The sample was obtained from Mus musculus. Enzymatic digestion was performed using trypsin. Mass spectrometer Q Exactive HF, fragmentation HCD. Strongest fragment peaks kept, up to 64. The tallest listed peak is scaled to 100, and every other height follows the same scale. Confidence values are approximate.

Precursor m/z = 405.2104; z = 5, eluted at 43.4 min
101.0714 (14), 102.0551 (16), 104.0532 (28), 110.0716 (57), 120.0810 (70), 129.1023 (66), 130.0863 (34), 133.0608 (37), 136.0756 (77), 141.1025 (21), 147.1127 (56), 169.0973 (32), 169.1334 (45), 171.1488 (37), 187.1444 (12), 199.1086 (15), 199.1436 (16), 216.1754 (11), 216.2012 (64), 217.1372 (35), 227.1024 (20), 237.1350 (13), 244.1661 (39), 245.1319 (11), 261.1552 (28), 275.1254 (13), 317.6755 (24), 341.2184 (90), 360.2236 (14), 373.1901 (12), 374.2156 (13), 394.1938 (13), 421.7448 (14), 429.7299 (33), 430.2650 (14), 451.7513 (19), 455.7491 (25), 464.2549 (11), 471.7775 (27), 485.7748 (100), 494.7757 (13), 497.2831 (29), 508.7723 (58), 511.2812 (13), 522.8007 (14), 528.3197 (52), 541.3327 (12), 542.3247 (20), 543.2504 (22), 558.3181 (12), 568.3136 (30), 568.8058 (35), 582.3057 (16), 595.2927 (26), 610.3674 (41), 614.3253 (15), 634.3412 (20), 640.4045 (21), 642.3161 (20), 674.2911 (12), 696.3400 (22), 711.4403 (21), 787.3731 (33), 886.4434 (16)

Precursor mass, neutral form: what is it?
Neutral mass = 5 × (m/z − 1.00728) = 2021.016 Da.

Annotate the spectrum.
147.1127  y1+ +K
261.1552  y2+ +N
360.2236  y3+ +V
497.2831  y4+ +H
634.3412  y5+ +H
317.6755  y5++
374.2156  y6++ +L
455.7491  y7++ +Y
245.1319  b2+ +LM
373.1901  b3+ +Q
787.3731  b6+ +ERE
394.1938  b6++
886.4434  b7+ +V
129.1023  y1-H2O+
130.0863  y1-NH3+
217.1372  a2+
543.2504  internal-QERE
101.0714  immonium Q
102.0551  immonium E
104.0532  immonium M
110.0716  immonium H
136.0756  immonium Y

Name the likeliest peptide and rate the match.
LMQEREVPEYLHHVNK (very strong)

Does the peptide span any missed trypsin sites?
It contains 1, located after R5.